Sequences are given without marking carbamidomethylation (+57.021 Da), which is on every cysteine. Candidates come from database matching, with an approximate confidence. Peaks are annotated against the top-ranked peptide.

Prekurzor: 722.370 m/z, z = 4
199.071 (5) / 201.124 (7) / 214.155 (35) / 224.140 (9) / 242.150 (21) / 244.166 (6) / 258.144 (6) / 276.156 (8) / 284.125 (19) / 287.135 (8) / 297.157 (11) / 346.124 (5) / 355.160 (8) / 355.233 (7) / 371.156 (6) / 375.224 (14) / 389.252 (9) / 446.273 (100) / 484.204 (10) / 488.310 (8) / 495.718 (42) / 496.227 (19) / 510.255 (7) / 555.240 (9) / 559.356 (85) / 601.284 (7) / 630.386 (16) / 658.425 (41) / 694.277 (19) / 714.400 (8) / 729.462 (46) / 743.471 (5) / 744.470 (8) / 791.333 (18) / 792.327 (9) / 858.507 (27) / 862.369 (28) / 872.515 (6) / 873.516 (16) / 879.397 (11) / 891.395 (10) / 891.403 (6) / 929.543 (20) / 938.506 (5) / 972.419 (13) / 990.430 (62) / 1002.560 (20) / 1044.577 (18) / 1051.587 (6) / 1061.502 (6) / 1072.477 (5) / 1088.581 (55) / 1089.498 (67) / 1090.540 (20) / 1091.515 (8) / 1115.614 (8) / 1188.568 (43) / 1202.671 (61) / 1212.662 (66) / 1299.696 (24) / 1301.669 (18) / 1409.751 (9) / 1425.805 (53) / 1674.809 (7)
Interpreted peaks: 389.252 = y3+, 446.273 = y4+, 559.356 = y5+, 658.425 = y6+, 729.462 = y7+, 858.507 = y8+, 929.543 = y9+, 1044.577 = y10+, 1115.614 = y11+, 1212.662 = y12+, 1299.696 = y13+, 694.277 = b6+, 791.333 = b7+, 862.369 = b8+, 990.430 = b9+, 495.718 = b9++, 1089.498 = b10+, 1188.568 = b11+, 1674.809 = b16+, 1409.751 = y14-H2O+, 1088.581 = y22-NH3++, 972.419 = b9-H2O+, 1072.477 = b10-NH3+, 1061.502 = a10+, 201.124 = int LS, 284.125 = int PAD, 287.135 = int SAQ, 297.157 = int PAQ, 355.160 = int PADA, 371.156 = int SPAD, 484.204 = int PADAE, 555.240 = int PADAEA
Likeliest peptide: TPHNDEPAQVVLSAQSPADAEAVLGTLR
Confidence: confident, 99%
Formula: C123H200N36O44; Monoisotopic mass: 2885.4519 Da; Share of listed intensity explained: 67%; Bond coverage: 17 of 27; Protein: Uncharacterized protein (SRIMR7_36850, A0ABY3ZC72); Measured neutral mass: 2885.451 Da

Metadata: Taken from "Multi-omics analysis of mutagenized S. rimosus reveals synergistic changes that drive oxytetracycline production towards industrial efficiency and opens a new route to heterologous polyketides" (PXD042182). The sample under study is from Streptomyces rimosus subsp. rimosus. Sample conditions: material: cells. Proteins were subjected to digestion with trypsin. The data come from Q Exactive HF. Note that fragments of known charge are reported as if singly charged.